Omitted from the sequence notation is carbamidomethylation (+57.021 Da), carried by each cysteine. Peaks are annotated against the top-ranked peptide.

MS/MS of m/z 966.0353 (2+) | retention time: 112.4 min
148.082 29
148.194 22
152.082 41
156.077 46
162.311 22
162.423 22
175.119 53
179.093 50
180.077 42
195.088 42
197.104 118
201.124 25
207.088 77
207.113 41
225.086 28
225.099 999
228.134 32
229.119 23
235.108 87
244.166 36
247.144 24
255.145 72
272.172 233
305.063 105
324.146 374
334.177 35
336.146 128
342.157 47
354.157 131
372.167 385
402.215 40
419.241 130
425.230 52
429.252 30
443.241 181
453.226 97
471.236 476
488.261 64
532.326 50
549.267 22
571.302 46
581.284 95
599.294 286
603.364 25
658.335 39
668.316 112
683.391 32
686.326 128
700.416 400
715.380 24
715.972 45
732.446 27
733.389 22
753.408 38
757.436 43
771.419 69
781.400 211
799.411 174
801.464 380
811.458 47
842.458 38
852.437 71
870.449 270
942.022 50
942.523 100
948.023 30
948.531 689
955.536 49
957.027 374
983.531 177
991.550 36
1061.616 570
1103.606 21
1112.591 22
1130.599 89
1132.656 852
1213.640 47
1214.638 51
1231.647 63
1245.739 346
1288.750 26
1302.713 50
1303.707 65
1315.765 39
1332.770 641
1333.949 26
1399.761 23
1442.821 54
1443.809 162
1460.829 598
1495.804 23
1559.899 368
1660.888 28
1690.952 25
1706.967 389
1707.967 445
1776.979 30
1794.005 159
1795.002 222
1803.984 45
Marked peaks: 175.12 y1 +R, 272.17 y2 +P, 419.24 y3 +F, 532.33 y4 +L, 603.36 y5 +A, 700.42 y6 +P, 801.46 y7 +T, 948.53 y8 +F, 1061.62 y9 +L, 1132.66 y10 +A, 1245.74 y11 +L, 1332.77 y12 +S, 1460.83 y13 +Q, 1559.90 y14 +V, 1706.97 y15 +F, 1794.01 y16 +S, 225.10 b2 +HS, 372.17 b3 +F, 471.24 b4 +V, 599.29 b5 +Q, 686.33 b6 +S, 799.41 b7 +L, 870.45 b8 +A, 983.53 b9 +L, 1130.60 b10 +F, 1231.65 b11 +T, 255.15 y2-NH3, 402.22 y3-NH3, 683.39 y6-NH3, 1442.82 y13-H2O, 1443.81 y13-NH3, 1776.98 y16-NH3, 207.09 b2-H2O, 354.16 b3-H2O, 453.23 b4-H2O, 581.28 b5-H2O, 668.32 b6-H2O, 781.40 b7-H2O, 852.44 b8-H2O, 1112.59 b10-H2O, 1213.64 b11-H2O, 1495.80 b14-NH3, 197.10 a2, 443.24 a4, 571.30 a5, 658.34 a6, 771.42 a7, 842.46 a8, 955.54 a9, 957.03 p-H2O^2, 201.12 SL internal, 207.11 SF-CO internal, 228.13 VQ internal, 235.11 SF internal, 247.14 FV internal, 334.18 SFV internal, 429.25 PALF internal, 1214.64 b11-H2O M+1, 1707.97 y15 M+1, 1795.00 y16 M+1
Interpretation: HSFVQSLALFTPALFPR (prob. 0.99)
Precursor mass error: +4.9 ppm; Intensity explained: 86%; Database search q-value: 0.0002; Source protein: Angiotensinogen (Agt, P11859); Protein's organism: Mus musculus; Observed mass: 1930.056 Da; Residues the ladder does not order: none

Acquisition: Taxon: Mus musculus. Digestion enzyme: trypsin. Fragment spectra were generated by HCD and measured on Q Exactive HF.